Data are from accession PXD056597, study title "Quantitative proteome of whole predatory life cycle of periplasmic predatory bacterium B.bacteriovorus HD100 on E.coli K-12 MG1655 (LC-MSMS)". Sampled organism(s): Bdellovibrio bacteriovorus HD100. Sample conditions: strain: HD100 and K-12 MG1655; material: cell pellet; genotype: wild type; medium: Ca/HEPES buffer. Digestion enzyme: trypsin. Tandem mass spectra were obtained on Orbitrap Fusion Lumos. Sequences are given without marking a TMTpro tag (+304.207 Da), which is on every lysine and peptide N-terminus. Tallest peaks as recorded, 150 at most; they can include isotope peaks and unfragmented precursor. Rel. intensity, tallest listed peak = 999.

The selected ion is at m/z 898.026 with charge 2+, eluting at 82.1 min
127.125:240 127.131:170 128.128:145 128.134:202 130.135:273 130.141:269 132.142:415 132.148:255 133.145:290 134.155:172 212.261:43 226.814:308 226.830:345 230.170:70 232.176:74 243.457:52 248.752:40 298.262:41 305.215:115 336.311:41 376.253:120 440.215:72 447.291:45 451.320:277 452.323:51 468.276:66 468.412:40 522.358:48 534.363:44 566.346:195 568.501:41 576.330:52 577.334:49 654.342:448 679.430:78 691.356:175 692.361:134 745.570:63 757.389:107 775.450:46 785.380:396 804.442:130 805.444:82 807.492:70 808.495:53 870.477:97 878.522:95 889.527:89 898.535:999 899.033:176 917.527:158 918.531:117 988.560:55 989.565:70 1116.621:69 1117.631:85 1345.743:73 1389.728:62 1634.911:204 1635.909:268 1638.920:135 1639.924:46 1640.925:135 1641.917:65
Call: AAEDLLAQIDK, confident, 99%
PTMs: only the fixed ones; Elemental formula: C67[13C]14H137N15[15N]4O25; Theoretical neutral mass: 1794.0384 Da; Share of listed intensity explained: 50%; Bond coverage: 10 of 10; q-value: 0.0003; Protein match: Putative serine/threonine protein phosphatase (Bd2641, Q6MJX5); Protein positions: 350-360; Organism: Bdellovibrio bacteriovorus; Neutral mass: 1794.037 Da
Marked peaks:
reporter ion	132.142
reporter ion	133.145
y1	451.320
reporter ion	130.135
reporter ion	130.141
reporter ion	132.148
reporter ion	127.125
reporter ion	128.134
y2	566.346
b4	691.356
reporter ion	134.155
reporter ion	127.131
b6	917.527
reporter ion	128.128
b4 13C	692.361
b5	804.442
b1	376.253
b6 13C	918.531
tag ion	305.215
y5	878.522
a6	889.527
b8 13C	1117.631
b5 13C	805.444
y3	679.430
y4	807.492
b8	1116.621
b7	988.560
y4 13C	808.495
b3	576.330
y1 13C	452.323
b2	447.291